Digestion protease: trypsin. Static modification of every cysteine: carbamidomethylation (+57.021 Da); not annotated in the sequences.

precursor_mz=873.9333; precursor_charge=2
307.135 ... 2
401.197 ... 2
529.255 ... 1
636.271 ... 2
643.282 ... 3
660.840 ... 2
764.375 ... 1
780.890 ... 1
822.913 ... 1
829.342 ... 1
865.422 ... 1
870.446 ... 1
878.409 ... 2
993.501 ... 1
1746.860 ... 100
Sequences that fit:
1) GEEIVDLINKNTNCK (fairly high)
Modifications: only the fixed ones
Monoisotopic mass: 1745.8618 Da
Explained intensity: 90%
Backbone bonds with an ion: 4 of 14
Matched peaks: 636.27 -> y5, 764.38 -> y6, 878.41 -> y7, 643.28 -> b6, 865.42 -> precursor-NH3++, 1746.86 -> precursor